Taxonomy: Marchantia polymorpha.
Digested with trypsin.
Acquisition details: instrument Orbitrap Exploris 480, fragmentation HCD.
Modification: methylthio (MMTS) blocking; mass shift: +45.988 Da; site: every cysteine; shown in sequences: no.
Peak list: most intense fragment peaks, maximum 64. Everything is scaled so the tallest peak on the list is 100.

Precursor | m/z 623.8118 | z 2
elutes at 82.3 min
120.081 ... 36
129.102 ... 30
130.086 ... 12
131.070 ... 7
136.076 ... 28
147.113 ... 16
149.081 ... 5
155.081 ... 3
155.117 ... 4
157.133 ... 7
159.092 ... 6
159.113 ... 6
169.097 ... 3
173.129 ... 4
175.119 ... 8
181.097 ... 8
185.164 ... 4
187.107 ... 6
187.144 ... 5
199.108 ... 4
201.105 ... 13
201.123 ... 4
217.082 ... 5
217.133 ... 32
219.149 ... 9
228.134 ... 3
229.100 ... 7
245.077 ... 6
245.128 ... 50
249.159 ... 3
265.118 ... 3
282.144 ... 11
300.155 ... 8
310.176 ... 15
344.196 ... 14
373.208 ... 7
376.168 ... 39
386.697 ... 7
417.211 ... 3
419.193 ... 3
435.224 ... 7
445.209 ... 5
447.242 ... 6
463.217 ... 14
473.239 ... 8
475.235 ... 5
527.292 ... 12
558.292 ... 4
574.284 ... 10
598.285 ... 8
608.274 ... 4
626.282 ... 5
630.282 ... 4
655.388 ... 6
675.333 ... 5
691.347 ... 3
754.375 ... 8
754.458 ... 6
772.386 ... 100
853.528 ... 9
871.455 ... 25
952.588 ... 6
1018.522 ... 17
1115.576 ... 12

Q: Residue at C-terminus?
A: Residue: lysine (K).

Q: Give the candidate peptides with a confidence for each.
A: MPFVPTTYYK 0.99

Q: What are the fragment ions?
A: [(120.081, "imm F"), (129.102, "y1-18"), (130.086, "y1-17"), (136.076, "imm Y"), (147.113, "y1"), (181.097, "internal-PT-18"), (199.108, "internal-PT"), (201.105, "a2"), (217.133, "internal-PF-28"), (229.100, "b2"), (245.128, "internal-PF"), (265.118, "internal-TY"), (282.144, "internal-PTT-18"), (300.155, "internal-PTT"), (310.176, "y2"), (344.196, "internal-PFV"), (376.168, "b3"), (386.697, "y6^2"), (447.242, "a4"), (463.217, "internal-PTTY"), (473.239, "y3"), (475.235, "b4"), (558.292, "y9^2"), (574.284, "y4"), (626.282, "internal-PTTYY"), (675.333, "y5"), (754.375, "y6-18"), (772.386, "y6"), (871.455, "y7"), (1018.522, "y8"), (1115.576, "y9")]

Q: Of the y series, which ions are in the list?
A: y1, y2, y3, y4, y5, y6, y7, y8 and y9.